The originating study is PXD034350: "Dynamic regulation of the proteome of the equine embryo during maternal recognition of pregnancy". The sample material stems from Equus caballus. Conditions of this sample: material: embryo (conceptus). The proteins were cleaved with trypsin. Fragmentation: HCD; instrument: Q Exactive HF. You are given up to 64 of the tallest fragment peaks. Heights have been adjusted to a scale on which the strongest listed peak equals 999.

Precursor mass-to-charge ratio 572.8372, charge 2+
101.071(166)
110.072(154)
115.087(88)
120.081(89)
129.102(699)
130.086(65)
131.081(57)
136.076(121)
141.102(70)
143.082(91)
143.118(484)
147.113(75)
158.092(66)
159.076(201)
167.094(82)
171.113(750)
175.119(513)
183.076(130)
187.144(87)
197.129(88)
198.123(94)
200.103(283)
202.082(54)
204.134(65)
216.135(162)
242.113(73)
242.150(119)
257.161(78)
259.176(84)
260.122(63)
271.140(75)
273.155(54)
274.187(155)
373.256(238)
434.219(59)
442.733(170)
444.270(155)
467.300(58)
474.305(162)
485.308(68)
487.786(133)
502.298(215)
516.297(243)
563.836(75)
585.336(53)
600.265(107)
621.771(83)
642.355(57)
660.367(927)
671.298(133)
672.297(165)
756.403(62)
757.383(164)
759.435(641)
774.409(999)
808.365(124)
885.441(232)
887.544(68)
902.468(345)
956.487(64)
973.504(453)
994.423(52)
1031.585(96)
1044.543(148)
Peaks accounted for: 175.119 (y_1 +R); 274.187 (y_2 +V); 373.256 (y_3 +V); 474.305 (y_4 +T); 660.367 (y_5 +E(cam)); 759.435 (y_6 +V); 444.270 (y_7 2+ +K); 487.786 (y_8 2+ +S); 1031.585 (y_9 +G); 516.297 (y_9 2+); 171.113 (b_2 +LG); 485.308 (b_5 +SKV); 158.092 (y_1-NH3); 257.161 (y_2-NH3); 642.355 (y_5-H2O); 467.300 (b_5-H2O); 143.118 (a_2); 563.836 (prec-H2O 2+); 198.123 (int(SK-H2O)); 216.135 (int(SK)); 273.155 (int(GSK))
Candidate sequences:
1. LGSKVE(cam)TVVR | high, 90%
Molecular formula: C49H89N15O16
Calculated monoisotopic mass: 1143.6612 Da
Mass error: -1.2 ppm
Intensity explained: 43%
Protein: Amine oxidase (LOC100147151, F7CWC8)
Protein positions: 282-291
Organism: Equus caballus
Order taken from the database: none